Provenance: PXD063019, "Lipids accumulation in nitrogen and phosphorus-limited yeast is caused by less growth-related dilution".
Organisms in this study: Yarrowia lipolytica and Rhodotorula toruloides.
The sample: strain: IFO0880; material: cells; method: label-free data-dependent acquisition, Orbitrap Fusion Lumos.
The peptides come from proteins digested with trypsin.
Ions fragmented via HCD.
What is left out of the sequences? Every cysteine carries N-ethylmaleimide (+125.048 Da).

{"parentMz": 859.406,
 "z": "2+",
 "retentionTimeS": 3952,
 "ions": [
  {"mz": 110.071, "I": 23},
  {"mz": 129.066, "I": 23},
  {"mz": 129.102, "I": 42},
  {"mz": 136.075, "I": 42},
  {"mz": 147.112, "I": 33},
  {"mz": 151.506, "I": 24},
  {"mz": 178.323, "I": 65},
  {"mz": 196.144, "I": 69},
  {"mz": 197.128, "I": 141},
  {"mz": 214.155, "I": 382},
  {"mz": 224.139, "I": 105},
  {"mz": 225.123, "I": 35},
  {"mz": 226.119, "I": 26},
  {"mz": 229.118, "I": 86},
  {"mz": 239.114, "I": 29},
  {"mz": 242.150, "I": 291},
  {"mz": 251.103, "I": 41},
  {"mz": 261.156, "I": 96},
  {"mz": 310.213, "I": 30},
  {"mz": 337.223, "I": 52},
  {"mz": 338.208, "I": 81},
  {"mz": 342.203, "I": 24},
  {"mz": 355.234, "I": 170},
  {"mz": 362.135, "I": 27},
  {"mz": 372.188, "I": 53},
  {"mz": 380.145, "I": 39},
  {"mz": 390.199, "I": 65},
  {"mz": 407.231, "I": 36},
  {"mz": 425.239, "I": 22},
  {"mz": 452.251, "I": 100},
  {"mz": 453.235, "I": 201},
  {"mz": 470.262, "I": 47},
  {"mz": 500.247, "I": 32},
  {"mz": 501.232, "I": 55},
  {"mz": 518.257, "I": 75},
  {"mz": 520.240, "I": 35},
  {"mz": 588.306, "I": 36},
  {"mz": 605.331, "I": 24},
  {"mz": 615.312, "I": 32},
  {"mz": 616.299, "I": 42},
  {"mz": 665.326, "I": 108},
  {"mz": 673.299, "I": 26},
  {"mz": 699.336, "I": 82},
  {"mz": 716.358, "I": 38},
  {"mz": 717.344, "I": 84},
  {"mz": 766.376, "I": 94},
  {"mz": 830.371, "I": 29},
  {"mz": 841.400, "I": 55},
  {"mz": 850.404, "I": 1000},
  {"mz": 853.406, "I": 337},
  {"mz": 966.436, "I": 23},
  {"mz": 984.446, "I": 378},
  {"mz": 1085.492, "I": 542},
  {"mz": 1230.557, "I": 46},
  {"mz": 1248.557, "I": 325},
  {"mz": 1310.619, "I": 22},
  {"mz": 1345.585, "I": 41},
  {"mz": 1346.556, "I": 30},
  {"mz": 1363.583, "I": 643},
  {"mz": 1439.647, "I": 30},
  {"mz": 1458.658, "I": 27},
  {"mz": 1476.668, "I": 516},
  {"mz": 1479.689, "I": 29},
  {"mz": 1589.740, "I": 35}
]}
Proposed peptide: QLIDYTMSTFQENK
Confidence in the match: 99%
Mods: none | Elemental formula: C75H116N18O26S | Calculated mass: 1716.8029 Da | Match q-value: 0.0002 | Observed mass: 1716.797 Da
Peaks accounted for:
| m/z | ion |
|---|---|
| 129.102 | y1-H2O |
| 136.075 | Y immonium |
| 147.112 | y1 |
| 214.155 | a2 |
| 224.139 | b2-H2O |
| 225.123 | b2-NH3 |
| 229.118 | ID internal |
| 242.150 | b2 |
| 261.156 | y2 |
| 337.223 | b3-H2O |
| 338.208 | b3-NH3 |
| 342.203 | LID internal |
| 355.234 | b3 |
| 362.135 | DYT-H2O internal |
| 372.188 | y3-H2O |
| 380.145 | DYT internal |
| 390.199 | y3 |
| 452.251 | b4-H2O |
| 453.235 | b4-NH3 |
| 470.262 | b4 |
| 500.247 | y4-H2O |
| 501.232 | y4-NH3 |
| 518.257 | y4 |
| 615.312 | b5-H2O |
| 616.299 | b5-NH3 |
| 665.326 | y5 |
| 716.358 | b6-H2O |
| 717.344 | b6-NH3 |
| 766.376 | y6 |
| 850.404 | prec-H2O^2 |
| 853.406 | y7 |
| 966.436 | y8-H2O |
| 984.446 | y8 |
| 1085.492 | y9 |
| 1230.557 | y10-H2O |
| 1248.557 | y10 |
| 1310.619 | b11-H2O |
| 1345.585 | y11-H2O |
| 1346.556 | y11-NH3 |
| 1363.583 | y11 |
| 1439.647 | b12-H2O |
| 1458.658 | y12-H2O |
| 1476.668 | y12 |
| 1589.740 | y13 |